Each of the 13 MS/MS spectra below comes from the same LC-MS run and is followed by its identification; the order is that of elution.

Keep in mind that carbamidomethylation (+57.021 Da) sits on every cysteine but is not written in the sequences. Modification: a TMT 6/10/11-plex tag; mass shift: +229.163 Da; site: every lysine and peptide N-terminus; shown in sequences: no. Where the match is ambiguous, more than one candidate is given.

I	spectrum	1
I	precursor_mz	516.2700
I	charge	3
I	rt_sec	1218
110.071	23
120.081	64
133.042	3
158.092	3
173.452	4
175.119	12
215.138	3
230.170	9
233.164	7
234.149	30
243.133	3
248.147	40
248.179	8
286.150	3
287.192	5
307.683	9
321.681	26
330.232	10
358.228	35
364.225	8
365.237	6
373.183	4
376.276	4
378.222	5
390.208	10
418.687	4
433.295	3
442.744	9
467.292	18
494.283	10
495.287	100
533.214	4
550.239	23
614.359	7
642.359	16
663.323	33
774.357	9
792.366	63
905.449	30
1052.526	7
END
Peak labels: 110.071 [H immonium] | 120.081 [F immonium] | 133.042 [C(cam) immonium] | 158.092 [y1-NH3+] | 175.119 [y1+] | 215.138 [int(IE-CO)] | 230.170 [whole tag] | 243.133 [int(IE)] | 248.147 [b3++] | 286.150 [y2-NH3+] | 287.192 [b1+] | 321.681 [b4++] | 330.232 [a2+] | 358.228 [b2+] | 373.183 [y3-NH3+] | 378.222 [b5++] | 390.208 [y3+] | 442.744 [b6++] | 467.292 [a3+] | 495.287 [b3+] | 533.214 [y4-NH3+] | 550.239 [y4+] | 614.359 [a4+] | 642.359 [b4+] | 663.323 [y5+] | 774.357 [y6-H2O+] | 792.366 [y6+] | 905.449 [y7+] | 1052.526 [y8+]
First choice: GAHFIELCSQR
Certainty: very strong, 99%

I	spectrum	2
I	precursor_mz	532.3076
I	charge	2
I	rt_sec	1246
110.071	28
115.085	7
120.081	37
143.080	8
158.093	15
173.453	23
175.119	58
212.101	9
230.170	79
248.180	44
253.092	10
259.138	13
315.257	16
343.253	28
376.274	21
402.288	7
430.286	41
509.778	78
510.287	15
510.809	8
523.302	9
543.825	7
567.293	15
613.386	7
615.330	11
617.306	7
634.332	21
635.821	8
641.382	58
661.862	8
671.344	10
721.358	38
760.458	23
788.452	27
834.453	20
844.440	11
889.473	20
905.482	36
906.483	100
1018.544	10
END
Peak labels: 120.081 [F immonium] | 158.093 [y1-NH3+] | 175.119 [y1+] | 230.170 [whole tag] | 259.138 [y2-NH3+] | 315.257 [a1+] | 343.253 [b1+] | 402.288 [a2+] | 430.286 [b2+] | 523.302 [precursor-H2O++] | 613.386 [a4+] | 617.306 [y5-NH3+] | 634.332 [y5+] | 641.382 [b4+] | 721.358 [y6+] | 760.458 [a5+] | 788.452 [b5+]
First choice: LSPNFTR
Certainty: strong, 95%

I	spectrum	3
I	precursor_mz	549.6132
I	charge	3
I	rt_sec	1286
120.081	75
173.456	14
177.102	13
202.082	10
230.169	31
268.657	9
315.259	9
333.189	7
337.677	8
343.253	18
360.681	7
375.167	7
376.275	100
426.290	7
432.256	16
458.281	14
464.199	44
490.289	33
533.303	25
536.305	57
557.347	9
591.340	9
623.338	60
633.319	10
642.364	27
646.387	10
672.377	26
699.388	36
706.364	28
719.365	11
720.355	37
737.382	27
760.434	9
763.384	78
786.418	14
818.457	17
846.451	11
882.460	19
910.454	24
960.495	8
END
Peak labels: 120.081 [F immonium] | 202.082 [int(NS)] | 230.169 [whole tag] | 268.657 [y2++] | 315.259 [a1+] | 343.253 [b1+] | 360.681 [y4-NH3++] | 376.275 [y1+] | 426.290 [b2-CH4SO+] | 490.289 [b2+] | 536.305 [y2+] | 591.340 [b3+] | 623.338 [y3+] | 642.364 [b4-CH4SO+] | 699.388 [b5-CH4SO+] | 706.364 [b4+] | 719.365 [y4-H2O+] | 720.355 [y4-NH3+] | 737.382 [y4+] | 763.384 [b5+] | 846.451 [b6-CH4SO+] | 882.460 [a6+] | 910.454 [b6+] | 960.495 [b7-CH4SO+]
First choice: LM[Oxidation]TDGFNSCK
Certainty: very strong, 99%

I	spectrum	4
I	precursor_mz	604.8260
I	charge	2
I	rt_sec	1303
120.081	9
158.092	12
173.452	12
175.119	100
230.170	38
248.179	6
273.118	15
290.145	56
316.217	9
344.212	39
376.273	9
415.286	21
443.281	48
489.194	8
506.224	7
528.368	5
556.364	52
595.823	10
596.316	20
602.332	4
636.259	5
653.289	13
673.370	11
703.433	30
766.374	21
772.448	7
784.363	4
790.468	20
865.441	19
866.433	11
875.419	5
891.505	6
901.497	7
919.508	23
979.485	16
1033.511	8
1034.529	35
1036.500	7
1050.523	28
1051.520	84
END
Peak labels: 120.081 [F immonium] | 158.092 [y1-NH3+] | 175.119 [y1+] | 230.170 [whole tag] | 273.118 [y2-NH3+] | 290.145 [y2+] | 316.217 [a1+] | 344.212 [b1+] | 415.286 [a2+] | 443.281 [b2+] | 489.194 [y4-NH3+] | 506.224 [y4+] | 528.368 [a3+] | 556.364 [b3+] | 595.823 [precursor-H2O++] | 596.316 [precursor-NH3++] | 636.259 [y5-NH3+] | 653.289 [y5+] | 703.433 [b4+] | 766.374 [y6+] | 772.448 [b5-H2O+] | 790.468 [b5+] | 865.441 [y7+] | 901.497 [b6-H2O+] | 919.508 [b6+] | 1034.529 [b7+]
First choice: NVIFSEDR
Certainty: very strong, 99%

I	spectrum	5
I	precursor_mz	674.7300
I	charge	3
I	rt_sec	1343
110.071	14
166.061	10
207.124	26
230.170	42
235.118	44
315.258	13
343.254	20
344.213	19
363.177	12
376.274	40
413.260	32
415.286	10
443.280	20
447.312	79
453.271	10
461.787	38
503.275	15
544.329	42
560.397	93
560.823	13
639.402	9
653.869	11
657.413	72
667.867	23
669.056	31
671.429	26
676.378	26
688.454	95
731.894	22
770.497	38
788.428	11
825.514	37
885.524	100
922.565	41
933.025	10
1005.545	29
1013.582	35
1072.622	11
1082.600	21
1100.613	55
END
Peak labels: 110.071 [H immonium] | 207.124 [int(PH-CO)] | 230.170 [whole tag] | 235.118 [int(PH)] | 344.213 [b1+] | 363.177 [int(PHQ)] | 376.274 [y1+] | 413.260 [y5++] | 415.286 [a2+] | 443.280 [b2+] | 447.312 [y2+] | 453.271 [y6-NH3++] | 461.787 [y6++] | 544.329 [b3+] | 560.397 [y3+] | 560.823 [y8-NH3++] | 639.402 [b4-H2O+] | 657.413 [b4+] | 667.867 [b10++] | 669.056 [precursor-NH3+++] | 671.429 [y4-NH3+] | 688.454 [y4+] | 731.894 [b11++] | 770.497 [b5+] | 825.514 [y5+] | 885.524 [b6+] | 922.565 [y6+] | 1013.582 [b7+] | 1072.622 [a8+] | 1082.600 [b8-H2O+] | 1100.613 [b8+]
First choice: NVTILDQSPHQLAK
Certainty: very strong, 99%

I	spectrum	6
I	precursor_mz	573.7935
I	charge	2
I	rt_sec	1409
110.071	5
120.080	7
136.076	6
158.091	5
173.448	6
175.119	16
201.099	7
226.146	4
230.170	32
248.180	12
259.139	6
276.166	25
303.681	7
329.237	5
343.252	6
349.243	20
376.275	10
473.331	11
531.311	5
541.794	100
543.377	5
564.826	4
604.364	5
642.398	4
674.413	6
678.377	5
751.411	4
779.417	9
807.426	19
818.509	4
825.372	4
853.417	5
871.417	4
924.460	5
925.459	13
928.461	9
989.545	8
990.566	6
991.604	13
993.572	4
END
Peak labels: 120.080 [F immonium] | 158.091 [y1-NH3+] | 175.119 [y1+] | 230.170 [whole tag] | 259.139 [y2-NH3+] | 276.166 [y2+] | 349.243 [a1+] | 531.311 [b3-CH4SO+] | 541.794 [precursor-CH4SO++] | 678.377 [b4-CH4SO+] | 807.426 [b5-CH4SO+] | 853.417 [b5-H2O+] | 871.417 [b5+]
First choice: FM[Oxidation]AFETR
Certainty: strong, 90%

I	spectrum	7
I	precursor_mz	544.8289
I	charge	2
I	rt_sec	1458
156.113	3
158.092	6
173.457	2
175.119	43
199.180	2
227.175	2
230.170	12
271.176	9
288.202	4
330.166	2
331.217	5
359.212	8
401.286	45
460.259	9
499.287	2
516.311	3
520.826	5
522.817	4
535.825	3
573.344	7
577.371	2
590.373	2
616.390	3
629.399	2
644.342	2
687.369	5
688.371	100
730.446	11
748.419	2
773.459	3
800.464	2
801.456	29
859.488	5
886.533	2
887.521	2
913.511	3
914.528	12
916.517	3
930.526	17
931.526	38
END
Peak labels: 158.092 [y1-NH3+] | 175.119 [y1+] | 199.180 [int(IL-CO)] | 227.175 [int(IL)] | 230.170 [whole tag] | 271.176 [y2-NH3+] | 288.202 [y2+] | 330.166 [int(TID)] | 331.217 [a1+] | 359.212 [b1+] | 401.286 [y3+] | 460.259 [b2+] | 499.287 [y4-NH3+] | 516.311 [y4+] | 535.825 [precursor-H2O++] | 573.344 [b3+] | 629.399 [y5+] | 688.371 [b4+] | 730.446 [y6+] | 773.459 [a5+] | 801.456 [b5+]
First choice: ETIDILR
Certainty: strong, 95%

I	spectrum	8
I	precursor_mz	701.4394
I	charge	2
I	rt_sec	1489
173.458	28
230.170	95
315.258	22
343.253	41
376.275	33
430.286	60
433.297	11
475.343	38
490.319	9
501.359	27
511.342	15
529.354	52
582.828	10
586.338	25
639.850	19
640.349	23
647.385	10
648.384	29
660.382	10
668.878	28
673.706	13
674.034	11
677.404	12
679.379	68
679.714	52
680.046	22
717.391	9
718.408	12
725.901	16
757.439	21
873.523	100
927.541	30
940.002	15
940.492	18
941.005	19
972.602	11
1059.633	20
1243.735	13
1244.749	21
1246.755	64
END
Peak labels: 230.170 [whole tag] | 315.258 [a1+] | 343.253 [b1+] | 376.275 [y1+] | 430.286 [b2+] | 475.343 [y2+] | 501.359 [a3+] | 511.342 [b3-H2O+] | 529.354 [b3+] | 660.382 [y4-NH3+] | 677.404 [y4+] | 873.523 [y6+] | 927.541 [b7+] | 972.602 [y7+] | 1059.633 [y8+]
First choice: LSVPVSDVK
Certainty: very strong, 99%

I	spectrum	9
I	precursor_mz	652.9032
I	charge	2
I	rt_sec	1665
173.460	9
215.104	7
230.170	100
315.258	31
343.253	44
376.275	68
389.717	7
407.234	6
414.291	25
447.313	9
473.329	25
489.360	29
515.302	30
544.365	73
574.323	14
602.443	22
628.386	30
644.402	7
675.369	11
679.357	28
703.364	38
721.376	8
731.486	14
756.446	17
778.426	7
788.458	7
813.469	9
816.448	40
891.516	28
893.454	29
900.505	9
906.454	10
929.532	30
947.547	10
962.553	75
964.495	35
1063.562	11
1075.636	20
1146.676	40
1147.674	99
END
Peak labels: 230.170 [whole tag] | 315.258 [a1+] | 343.253 [b1+] | 376.275 [y1+] | 414.291 [b2+] | 489.360 [y2+] | 574.323 [b3+] | 602.443 [y3+] | 675.369 [a4+] | 703.364 [b4+] | 731.486 [y4+] | 788.458 [a5+] | 816.448 [b5+] | 891.516 [y5+] | 929.532 [b6+] | 962.553 [y6+]
First choice: IACELLK
Certainty: very strong, 99%
Likely interfering peptide: DGLLQGSSANL (2+, m/z 652.35): 515.302 [b3+] | 628.386 [b4+] | 756.446 [b5+] | 813.469 [b6+]

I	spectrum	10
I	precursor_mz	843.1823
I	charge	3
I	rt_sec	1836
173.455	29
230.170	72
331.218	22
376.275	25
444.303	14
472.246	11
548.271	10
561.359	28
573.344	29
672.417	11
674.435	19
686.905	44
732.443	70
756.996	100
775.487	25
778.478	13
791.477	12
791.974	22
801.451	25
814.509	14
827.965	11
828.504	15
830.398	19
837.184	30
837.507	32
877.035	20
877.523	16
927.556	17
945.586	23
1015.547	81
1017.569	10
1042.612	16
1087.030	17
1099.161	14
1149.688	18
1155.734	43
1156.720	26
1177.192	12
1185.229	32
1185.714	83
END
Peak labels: 230.170 [whole tag] | 331.218 [b1+] | 376.275 [y1+] | 444.303 [b2+] | 561.359 [y3+] | 573.344 [b3+] | 672.417 [b4+] | 674.435 [y4+] | 686.905 [b8++] | 756.996 [y10++] | 775.487 [y5+] | 791.974 [b10++] | 801.451 [b5+] | 814.509 [y11++] | 837.184 [precursor-H2O+++] | 837.507 [precursor-NH3+++] | 877.035 [b12++] | 927.556 [b13++] | 945.586 [y7+] | 1015.547 [b7+] | 1042.612 [y15++] | 1099.161 [y16++] | 1155.734 [y9+]
First choice: TIEVEVDKPLGLTLGQK
Certainty: very strong, 99%

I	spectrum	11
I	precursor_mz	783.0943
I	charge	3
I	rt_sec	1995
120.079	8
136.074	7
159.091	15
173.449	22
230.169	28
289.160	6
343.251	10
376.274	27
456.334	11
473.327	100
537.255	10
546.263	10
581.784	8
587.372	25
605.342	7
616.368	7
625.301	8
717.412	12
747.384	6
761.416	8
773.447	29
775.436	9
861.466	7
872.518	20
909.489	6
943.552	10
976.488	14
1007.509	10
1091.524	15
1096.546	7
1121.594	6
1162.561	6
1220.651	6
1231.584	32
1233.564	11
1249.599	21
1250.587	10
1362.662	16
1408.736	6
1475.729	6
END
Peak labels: 159.091 [W immonium] | 230.169 [whole tag] | 343.251 [b1+] | 376.274 [y1+] | 456.334 [b2+] | 473.327 [y2+] | 587.372 [y3+] | 616.368 [b3+] | 717.412 [b4+] | 773.447 [y4+] | 861.466 [b6+] | 872.518 [y5+] | 976.488 [b7+] | 1091.524 [b8+] | 1162.561 [b9+] | 1231.584 [b10-H2O+] | 1249.599 [b10+] | 1362.662 [b11+]
First choice: LICTGSDDASLIVWNPK
Certainty: very strong, 99%

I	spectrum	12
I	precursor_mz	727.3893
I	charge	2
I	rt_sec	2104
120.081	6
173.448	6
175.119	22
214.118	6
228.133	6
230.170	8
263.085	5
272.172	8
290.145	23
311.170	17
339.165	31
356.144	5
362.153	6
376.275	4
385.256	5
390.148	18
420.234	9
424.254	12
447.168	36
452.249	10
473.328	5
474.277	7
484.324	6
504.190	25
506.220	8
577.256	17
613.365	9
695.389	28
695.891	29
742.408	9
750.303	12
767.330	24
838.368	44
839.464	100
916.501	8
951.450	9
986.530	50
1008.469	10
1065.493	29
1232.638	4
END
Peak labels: 120.081 [F immonium] | 175.119 [y1+] | 230.170 [whole tag] | 474.277 [y3+] | 695.389 [precursor-CH4SO++] | 695.891 [precursor-CH4SO++ M+1] | 916.501 [b6-CH4SO+]
First choice: M[Oxidation]FELVDWLR
Certainty: strong, 90%

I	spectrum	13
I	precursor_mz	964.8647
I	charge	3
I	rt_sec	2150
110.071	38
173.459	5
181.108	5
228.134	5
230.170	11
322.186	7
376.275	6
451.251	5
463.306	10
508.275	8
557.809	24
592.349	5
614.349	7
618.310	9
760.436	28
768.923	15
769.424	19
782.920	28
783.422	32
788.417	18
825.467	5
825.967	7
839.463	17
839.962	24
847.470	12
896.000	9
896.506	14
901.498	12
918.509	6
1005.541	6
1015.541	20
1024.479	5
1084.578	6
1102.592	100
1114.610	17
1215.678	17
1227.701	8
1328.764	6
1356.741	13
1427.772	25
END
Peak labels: 110.071 [H immonium] | 228.134 [int(LN)] | 230.170 [whole tag] | 322.186 [int(AHL)] | 376.275 [y1+] | 463.306 [y2+] | 592.349 [y3+] | 618.310 [b3+] | 760.436 [y5+] | 768.923 [y13++] | 769.424 [y13++ M+1] | 782.920 [b12++] | 783.422 [b12++ M+1] | 788.417 [b5+] | 839.463 [b13++] | 839.962 [b13++ M+1] | 847.470 [y6+] | 896.000 [b14++] | 896.506 [b14++ M+1] | 901.498 [b6+] | 918.509 [y7+] | 1005.541 [y8+] | 1015.541 [b7+] | 1084.578 [y9-H2O+] | 1102.592 [y9+] | 1114.610 [b8+] | 1215.678 [y10+] | 1227.701 [b9+] | 1328.764 [y11+] | 1356.741 [b10+] | 1427.772 [b11+]
First choice: ICDGILNVLEAHLIPSASPAESK
Certainty: very strong, 99%

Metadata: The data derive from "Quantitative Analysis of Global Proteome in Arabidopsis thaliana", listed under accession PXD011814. Sample organism: Arabidopsis thaliana. Sample details: material: seedling. The protein sample was treated with trypsin for digestion. Spectra were acquired by HCD fragmentation; the instrument was Q Exactive.